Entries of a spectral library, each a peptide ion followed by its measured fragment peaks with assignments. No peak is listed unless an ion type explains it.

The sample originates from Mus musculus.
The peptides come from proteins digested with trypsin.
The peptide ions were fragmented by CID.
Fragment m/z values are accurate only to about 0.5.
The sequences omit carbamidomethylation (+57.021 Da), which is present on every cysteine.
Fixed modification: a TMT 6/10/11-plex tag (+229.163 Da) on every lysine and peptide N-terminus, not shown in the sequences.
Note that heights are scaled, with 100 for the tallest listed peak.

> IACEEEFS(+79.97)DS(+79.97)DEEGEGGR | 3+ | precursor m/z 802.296
289.1 13 y3
414.3 2 b2
475.1 16 y5
476.1 5 y5 iso1
574.2 3 b3
600.3 8 y11-H3PO4++
604.1 11 y6
605.1 4 y6 iso1
674.0 22 y12-H3PO4++
703.3 6 b4
722.7 9 y12++
730.2 4 b10-H3PO4++
733.2 4 y7
778.1 100 y13-H2O++
832.2 7 b5
852.6 15 b12-H3PO4++
917.3 25 y9-H3PO4 or b13-H3PO4++
961.3 22 b6
962.2 16 b6 iso1
1010.2 20 b15-H3PO4++
1015.1 3 y9
1016.1 3 y9 iso1
1059.3 15 b15++
1108.4 6 b7
Probability: 0.99